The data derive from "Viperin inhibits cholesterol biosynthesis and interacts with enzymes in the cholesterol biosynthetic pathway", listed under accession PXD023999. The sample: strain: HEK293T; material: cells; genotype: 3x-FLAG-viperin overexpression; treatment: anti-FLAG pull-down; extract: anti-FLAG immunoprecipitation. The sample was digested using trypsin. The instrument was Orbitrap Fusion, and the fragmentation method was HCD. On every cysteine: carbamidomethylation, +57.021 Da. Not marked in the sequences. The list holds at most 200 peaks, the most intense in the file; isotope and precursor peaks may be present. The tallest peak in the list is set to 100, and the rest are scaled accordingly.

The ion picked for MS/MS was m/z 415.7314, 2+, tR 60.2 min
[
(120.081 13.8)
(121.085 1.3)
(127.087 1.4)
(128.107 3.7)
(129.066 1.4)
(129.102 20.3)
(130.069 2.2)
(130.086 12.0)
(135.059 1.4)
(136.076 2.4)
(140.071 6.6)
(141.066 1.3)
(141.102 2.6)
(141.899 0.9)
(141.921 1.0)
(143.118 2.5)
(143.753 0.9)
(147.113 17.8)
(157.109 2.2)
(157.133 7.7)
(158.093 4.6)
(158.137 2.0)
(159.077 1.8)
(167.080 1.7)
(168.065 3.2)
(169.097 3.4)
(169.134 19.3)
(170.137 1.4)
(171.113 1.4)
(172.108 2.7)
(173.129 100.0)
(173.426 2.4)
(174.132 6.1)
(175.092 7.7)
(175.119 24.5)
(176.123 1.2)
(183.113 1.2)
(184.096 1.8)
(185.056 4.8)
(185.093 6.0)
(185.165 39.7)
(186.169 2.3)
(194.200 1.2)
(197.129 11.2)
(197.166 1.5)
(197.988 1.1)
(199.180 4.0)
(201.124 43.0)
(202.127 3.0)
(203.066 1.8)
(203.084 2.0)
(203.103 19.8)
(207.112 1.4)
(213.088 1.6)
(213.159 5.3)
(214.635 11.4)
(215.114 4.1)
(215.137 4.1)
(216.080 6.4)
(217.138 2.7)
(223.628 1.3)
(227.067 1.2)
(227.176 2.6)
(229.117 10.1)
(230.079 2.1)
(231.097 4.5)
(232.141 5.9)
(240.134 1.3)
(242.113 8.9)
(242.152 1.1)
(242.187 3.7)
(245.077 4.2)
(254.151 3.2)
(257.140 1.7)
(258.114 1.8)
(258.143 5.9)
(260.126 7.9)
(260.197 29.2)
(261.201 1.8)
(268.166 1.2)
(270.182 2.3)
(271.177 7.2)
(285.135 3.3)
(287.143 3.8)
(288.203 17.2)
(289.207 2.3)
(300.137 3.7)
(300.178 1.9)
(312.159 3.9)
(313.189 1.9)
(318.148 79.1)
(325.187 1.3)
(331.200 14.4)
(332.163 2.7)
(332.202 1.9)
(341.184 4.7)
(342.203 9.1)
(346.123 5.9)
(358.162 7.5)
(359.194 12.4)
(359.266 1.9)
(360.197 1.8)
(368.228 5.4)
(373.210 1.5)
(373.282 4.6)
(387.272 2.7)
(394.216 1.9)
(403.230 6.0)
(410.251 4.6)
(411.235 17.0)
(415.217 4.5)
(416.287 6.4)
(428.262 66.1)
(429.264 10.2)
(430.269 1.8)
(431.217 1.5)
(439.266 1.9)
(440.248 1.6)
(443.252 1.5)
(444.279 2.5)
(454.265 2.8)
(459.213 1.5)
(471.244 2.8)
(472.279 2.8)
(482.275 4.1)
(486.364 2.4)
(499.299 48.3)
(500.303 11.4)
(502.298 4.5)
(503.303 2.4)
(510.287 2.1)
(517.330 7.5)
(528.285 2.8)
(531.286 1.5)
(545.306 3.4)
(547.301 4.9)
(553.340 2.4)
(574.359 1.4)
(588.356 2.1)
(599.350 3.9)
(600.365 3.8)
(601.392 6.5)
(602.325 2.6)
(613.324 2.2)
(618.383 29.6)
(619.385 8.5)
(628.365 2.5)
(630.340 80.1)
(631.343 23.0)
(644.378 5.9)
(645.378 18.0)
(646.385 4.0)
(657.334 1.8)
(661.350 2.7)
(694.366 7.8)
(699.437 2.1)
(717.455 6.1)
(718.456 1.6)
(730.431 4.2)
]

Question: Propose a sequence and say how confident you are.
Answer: LSMPVQR
P(correct): 0.85
Other contenders: none

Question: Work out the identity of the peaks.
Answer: 175.119 -> y1; 499.299 -> y4; 630.340 -> y5; 359.194 -> y6++; 201.124 -> b2; 332.163 -> b3; 528.285 -> b5; 157.109 -> y1-H2O; 158.093 -> y1-NH3; 482.275 -> y4-NH3; 183.113 -> b2-H2O; 173.129 -> a2; 325.187 -> internal PVQ; 174.132 -> a2 isotope; 176.123 -> y1 isotope; 202.127 -> b2 isotope; 500.303 -> y4 isotope; 631.343 -> y5 isotope